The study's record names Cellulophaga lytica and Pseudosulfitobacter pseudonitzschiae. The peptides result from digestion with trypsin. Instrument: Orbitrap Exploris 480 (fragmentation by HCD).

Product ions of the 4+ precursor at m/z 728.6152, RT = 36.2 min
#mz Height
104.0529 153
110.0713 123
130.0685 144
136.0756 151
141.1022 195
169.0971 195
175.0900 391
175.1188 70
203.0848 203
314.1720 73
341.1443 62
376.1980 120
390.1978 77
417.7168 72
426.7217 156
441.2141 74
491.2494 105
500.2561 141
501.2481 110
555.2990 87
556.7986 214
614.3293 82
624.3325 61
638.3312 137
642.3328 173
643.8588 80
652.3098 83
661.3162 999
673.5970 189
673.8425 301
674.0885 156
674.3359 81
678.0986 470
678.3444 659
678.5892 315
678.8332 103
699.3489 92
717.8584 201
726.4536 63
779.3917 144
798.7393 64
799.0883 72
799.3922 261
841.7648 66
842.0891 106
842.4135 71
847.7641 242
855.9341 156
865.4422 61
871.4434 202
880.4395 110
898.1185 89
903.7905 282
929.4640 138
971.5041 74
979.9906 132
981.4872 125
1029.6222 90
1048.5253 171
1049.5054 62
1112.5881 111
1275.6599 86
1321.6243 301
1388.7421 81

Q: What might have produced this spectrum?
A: {"MAPAFNAIHTFLYLPNETTHSGSHVR": "very strong, 99%"}

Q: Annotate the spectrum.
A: M immonium (104.05), H immonium (110.07), Y immonium (136.08), internal AP-28 (141.10), internal AP (169.10), a2 (175.09), y1 (175.12), b2 (203.08), internal PNE (341.14), y7^2+ (390.20), y12^3+ (441.21), y9^2+ (491.25), internal PAFNA (501.25), y5 (555.30), internal PAFNAI (614.33), y6 (642.33), y12-18^2+ (652.31), y12^2+ (661.32), y24^4+ (678.10), y24^4+ iso1 (678.34), y24^4+ iso2 (678.59), y18^3+ (699.35), y13^2+ (717.86), y7 (779.39), y21^3+ (798.74), y14^2+ (799.39), y22^3+ (847.76), y15^2+ (855.93), y23^3+ (871.44), y8 (880.44), y24^3+ (903.79), y16^2+ (929.46), y17^2+ (979.99), y9 (981.49), y18^2+ (1048.53), y12 (1321.62)